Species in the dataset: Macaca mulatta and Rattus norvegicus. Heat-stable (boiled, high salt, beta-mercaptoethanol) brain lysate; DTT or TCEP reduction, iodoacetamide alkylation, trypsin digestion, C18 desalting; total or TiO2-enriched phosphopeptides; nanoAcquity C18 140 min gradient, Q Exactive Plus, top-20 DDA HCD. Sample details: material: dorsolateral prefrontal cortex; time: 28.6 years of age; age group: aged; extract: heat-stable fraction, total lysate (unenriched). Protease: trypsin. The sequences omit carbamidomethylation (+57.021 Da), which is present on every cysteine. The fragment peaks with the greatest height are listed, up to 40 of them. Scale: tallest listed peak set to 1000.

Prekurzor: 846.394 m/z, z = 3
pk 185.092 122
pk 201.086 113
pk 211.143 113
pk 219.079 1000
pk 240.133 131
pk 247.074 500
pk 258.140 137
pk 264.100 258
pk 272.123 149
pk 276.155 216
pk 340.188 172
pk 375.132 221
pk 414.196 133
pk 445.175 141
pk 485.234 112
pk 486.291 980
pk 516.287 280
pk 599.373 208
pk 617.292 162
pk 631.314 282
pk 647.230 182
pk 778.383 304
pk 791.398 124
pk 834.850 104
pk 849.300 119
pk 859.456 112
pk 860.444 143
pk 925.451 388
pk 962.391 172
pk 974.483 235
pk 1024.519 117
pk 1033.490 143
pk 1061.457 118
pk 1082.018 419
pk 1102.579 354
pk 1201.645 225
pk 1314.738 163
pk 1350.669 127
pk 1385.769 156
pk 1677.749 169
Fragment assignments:
219.08,a2
486.29,y4
247.07,b2
1082.02,y19²⁺
1102.58,y9
974.48,y8
1201.65,y10
375.13,b3
276.16,y2
599.37,y5
647.23,internal-PSMESD
340.19,internal-ELP
1314.74,y11
1385.77,y12
1033.49,y18²⁺
445.18,internal-PSME
185.09,internal-PS
211.14,internal-LP
859.46,y7
Suggested sequence: DMQPSMESDMALVKDMELPIEK
ID confidence: very strong, 99%
PTMs: none
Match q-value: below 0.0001